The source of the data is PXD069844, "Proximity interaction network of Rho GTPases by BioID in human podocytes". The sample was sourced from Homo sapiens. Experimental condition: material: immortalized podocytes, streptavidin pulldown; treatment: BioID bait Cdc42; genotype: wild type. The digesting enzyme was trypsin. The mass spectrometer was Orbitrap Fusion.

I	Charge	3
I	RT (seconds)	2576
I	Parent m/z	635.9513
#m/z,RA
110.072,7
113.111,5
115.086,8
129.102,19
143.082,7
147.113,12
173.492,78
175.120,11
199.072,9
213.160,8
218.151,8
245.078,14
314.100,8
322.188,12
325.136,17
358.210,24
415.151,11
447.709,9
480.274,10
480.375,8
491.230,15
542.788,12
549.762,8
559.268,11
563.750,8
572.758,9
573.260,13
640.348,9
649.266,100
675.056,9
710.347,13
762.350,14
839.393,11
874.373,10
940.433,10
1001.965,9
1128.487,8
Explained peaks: 110.07 = immonium H; 115.09 = a2; 143.08 = b2; 175.12 = y1; 325.14 = y5²⁺; 447.71 = b8²⁺; 491.23 = b9²⁺; 563.75 = b10-H2O²⁺; 572.76 = b10²⁺; 573.26 = b10²⁺ 13C; 649.27 = y5; 762.35 = y6
Leading candidate: AAQENKHDSYIPC[Carboxymethyl]SER
Estimated confidence: 90%
PTMs: carboxymethylation on C13
Formula: C78H120N24O30S
Calculated mass: 1904.8323 Da
Error: -0.1 ppm
Share of listed intensity explained: 39%
Backbone bonds with an ion: 6 of 15
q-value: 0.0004
Precursor neutral mass: 1904.832 Da
Residues the ladder does not order: Q3-D8, P12-E15